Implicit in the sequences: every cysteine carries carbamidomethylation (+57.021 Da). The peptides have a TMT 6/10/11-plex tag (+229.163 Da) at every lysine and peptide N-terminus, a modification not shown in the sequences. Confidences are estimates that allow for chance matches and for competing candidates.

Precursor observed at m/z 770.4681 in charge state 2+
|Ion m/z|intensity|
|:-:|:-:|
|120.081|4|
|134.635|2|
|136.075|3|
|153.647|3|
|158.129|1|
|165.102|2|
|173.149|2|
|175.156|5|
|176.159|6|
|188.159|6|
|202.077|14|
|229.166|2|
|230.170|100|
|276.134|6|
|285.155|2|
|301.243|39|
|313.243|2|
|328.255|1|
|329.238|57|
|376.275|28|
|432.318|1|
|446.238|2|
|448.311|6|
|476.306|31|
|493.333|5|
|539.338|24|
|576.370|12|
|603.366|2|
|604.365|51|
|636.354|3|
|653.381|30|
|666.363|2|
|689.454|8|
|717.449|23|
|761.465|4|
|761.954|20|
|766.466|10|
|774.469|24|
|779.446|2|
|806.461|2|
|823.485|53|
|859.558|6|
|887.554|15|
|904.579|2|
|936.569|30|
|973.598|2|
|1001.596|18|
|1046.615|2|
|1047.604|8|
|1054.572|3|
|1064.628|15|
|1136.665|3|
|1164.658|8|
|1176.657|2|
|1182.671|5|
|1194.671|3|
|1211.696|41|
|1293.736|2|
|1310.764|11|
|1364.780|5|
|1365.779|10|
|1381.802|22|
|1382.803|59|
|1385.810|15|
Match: VFQLGLNYK (99%)
Mods: only the fixed ones | Theoretical neutral mass: 1538.9226 Da | Precursor error: -0.6 ppm | Explained intensity: 78% | Bonds covered: 8 of 8 | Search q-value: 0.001 | Observed mass: 1538.922 Da
Annotated peaks: imm F (120.08); imm Y (136.08); intact tag (230.17); int(FQ) (276.13); int(GLN) (285.16); a1 (301.24); b1 (329.24); y1 (376.28); int(FQLG) (446.24); a2 (448.31); b2 (476.31); y2 (539.34); a3 (576.37); b3 (604.37); y3-NH3 (636.35); y3 (653.38); a4 (689.45); b4 (717.45); p-H2O^2 (761.47); p-NH3^2 (761.95); y4 (766.47); b5 (774.47); y5-NH3 (806.46); y5 (823.49); a6 (859.56); b6 (887.55); y6 (936.57); a7 (973.60); b7 (1001.60); y7-NH3 (1047.60); y7 (1064.63); a8 (1136.67); b8 (1164.66); y8-NH3 (1194.67); y8 (1211.70)

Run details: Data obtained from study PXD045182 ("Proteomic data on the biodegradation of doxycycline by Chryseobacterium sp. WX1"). The material is from Chryseobacterium sp. P567. Sample details: strain: WX1; material: cells; time: 24 h; medium: doxycycline degradation medium. The digestion used trypsin. Instrument: Orbitrap Exploris 480; fragmentation: HCD.